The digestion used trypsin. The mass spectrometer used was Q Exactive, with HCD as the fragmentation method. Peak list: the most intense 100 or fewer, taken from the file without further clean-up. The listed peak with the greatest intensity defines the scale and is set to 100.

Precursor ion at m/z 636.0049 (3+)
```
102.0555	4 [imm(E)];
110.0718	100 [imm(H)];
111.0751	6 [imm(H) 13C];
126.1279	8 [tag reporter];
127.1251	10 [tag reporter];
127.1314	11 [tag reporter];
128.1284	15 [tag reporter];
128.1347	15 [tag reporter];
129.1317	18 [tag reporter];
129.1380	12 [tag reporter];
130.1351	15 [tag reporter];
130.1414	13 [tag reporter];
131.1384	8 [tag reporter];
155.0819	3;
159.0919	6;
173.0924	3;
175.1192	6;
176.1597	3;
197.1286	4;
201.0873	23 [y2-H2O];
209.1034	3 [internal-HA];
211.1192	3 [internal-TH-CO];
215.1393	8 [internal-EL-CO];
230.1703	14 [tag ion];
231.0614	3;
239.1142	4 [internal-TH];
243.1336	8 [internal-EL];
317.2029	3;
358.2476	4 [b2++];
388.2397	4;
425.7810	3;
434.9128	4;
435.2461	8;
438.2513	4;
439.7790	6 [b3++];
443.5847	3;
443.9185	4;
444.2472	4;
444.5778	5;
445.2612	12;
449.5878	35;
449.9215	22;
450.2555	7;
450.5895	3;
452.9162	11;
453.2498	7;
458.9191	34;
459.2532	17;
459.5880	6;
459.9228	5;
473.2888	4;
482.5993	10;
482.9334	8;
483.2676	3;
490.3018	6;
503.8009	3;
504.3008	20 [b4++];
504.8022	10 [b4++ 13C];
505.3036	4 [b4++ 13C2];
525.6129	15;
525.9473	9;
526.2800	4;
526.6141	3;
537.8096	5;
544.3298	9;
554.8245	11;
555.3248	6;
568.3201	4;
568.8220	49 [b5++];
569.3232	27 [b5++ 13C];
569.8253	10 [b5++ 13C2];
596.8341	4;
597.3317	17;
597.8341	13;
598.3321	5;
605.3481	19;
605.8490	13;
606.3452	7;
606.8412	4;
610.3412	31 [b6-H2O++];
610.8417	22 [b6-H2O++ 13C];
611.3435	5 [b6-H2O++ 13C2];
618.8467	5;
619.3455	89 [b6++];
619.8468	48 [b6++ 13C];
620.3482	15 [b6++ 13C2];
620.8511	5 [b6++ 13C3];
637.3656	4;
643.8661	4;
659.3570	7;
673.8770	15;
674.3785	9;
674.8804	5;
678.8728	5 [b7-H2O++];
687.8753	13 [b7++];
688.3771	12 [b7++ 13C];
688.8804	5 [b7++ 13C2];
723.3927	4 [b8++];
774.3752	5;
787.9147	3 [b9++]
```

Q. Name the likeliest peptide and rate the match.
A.
1) (tmt)-QK(tmt)YEETHAELEA	99%

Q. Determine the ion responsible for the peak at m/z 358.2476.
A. Ion: b2++. m/z: 358.2476. Corresponds to the first 2 residues (QK), charge 2+.

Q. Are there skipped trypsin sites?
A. Missed cleavage count: 1; located after K2.

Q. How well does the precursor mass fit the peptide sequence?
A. Theory gives m/z 636.0035; the error is then +2.3 ppm.